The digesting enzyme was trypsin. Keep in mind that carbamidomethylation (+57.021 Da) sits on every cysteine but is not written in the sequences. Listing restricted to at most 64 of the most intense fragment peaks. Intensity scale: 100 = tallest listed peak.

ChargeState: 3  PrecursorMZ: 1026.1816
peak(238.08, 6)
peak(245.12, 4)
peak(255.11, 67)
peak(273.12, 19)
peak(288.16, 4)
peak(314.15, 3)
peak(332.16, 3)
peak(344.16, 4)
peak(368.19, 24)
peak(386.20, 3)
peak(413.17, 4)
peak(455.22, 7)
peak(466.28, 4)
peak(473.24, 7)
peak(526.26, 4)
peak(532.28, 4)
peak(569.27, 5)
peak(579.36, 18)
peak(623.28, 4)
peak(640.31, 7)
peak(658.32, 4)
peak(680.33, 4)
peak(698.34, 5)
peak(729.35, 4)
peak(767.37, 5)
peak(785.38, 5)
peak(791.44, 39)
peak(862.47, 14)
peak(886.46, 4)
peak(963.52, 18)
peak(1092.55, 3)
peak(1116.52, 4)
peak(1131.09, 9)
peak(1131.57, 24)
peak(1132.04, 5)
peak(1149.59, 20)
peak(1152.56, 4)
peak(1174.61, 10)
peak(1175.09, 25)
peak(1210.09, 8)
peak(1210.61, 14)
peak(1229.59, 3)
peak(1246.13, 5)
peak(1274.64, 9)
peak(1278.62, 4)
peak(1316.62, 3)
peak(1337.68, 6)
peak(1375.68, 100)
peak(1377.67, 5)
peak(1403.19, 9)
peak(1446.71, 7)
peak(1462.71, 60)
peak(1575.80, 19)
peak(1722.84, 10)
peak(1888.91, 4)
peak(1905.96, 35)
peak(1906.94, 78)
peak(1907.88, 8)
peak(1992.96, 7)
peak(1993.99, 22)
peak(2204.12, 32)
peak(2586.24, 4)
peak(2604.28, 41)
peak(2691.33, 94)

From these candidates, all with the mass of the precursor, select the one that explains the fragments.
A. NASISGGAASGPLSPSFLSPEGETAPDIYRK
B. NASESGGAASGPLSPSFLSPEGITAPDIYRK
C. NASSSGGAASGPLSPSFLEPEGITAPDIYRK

A. b and y ions matched: 24 for A, 6 for B and 6 for C.

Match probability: 0.99
Labelled peaks: 466.28 is y3, 579.36 is y4, 791.44 is y6, 862.47 is y7, 963.52 is y8, 1092.55 is y9, 1149.59 is y10, 1278.62 is y11, 1375.68 is y12, 1462.71 is y13, 1575.80 is y14, 1722.84 is y15, 1906.94 is y17, 1993.99 is y18, 2204.12 is y20, 1131.09 is y21 2+, 1210.09 is y23 2+, 2604.28 is y26, 2691.33 is y27, 273.12 is b3, 386.20 is b4, 473.24 is b5, 658.32 is b8, 729.35 is b9, 1131.57 is y10-H2O, 1888.91 is y17-H2O, 2586.24 is y26-H2O, 255.11 is b3-H2O, 368.19 is b4-H2O, 455.22 is b5-H2O, 569.27 is b7-H2O, 640.31 is b8-H2O, 1152.56 is b14-H2O, 245.12 is a3, 288.16 is internal SIS, 314.15 is internal PSF-H2O, 332.16 is internal PSF, 532.28 is internal PSFLS